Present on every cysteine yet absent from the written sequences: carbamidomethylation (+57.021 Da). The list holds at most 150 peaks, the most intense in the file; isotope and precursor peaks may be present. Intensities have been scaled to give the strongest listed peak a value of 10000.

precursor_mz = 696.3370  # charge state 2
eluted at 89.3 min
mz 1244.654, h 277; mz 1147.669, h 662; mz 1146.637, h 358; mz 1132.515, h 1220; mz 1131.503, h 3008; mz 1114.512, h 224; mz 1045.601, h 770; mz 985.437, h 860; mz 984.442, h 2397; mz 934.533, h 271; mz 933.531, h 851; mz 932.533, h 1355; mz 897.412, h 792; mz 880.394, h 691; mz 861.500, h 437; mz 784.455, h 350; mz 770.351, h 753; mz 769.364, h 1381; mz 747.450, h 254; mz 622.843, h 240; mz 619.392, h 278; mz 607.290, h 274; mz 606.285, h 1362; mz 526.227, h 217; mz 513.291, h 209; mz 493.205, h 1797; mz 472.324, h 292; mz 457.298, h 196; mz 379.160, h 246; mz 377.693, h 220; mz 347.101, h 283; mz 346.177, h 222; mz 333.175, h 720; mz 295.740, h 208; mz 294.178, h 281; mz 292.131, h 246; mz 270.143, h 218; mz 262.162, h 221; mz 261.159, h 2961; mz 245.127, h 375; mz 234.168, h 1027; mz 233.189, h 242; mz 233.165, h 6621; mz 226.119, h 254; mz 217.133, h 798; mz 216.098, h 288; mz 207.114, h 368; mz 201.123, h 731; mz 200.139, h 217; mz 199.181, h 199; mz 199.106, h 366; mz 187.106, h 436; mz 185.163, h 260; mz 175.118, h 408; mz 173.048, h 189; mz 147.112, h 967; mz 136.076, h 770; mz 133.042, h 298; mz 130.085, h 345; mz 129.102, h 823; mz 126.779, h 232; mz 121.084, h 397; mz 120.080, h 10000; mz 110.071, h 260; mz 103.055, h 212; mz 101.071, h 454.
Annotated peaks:
ion	m/z
y1	147.112
y3	333.175
y4	493.205
y5	606.285
y6	769.364
y7	897.412
y8	984.442
y9	1131.503
b2	261.159
y1-H2O	129.102
y1-NH3	130.085
y7-NH3	880.394
a2	233.165
internal SQ	216.098
internal QY	292.131
internal CGE	347.101
internal SQY	379.160
internal FSQY	526.227
imm. Q	101.071
imm. F	120.080
imm. C(cam)	133.042
imm. Y	136.076
imm. F isotope	121.084
a2 isotope	234.168
b2 isotope	262.162
y5 isotope	607.290
y8 isotope	985.437
y9 isotope	1132.515
Leading candidate: FLFSQYLCGEK
Reliability: secure
Runners-up: nothing close
Modifications: only the fixed ones
Theoretical neutral mass: 1390.6591 Da
Mass error: +0.2 ppm
Explained intensity: 74%
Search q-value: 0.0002
Source protein: Altered inheritance of mitochondria protein 18, mitochondrial (AIM18, P38884)
Protein positions: 293-303
Observed mass: 1390.659 Da
Order taken from the database: F1-L2, G9-E10

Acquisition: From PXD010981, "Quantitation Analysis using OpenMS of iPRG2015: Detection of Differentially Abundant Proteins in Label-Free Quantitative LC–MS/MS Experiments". The sample derives from Saccharomyces cerevisiae. Conditions of this sample: strain: S288c (ATCC 204508); material: tryptic digest of whole cells with spiked-in protein digests; spike-in mixture: sample 1. The protease here was trypsin. The instrument in this experiment was Q Exactive; ions were fragmented by HCD.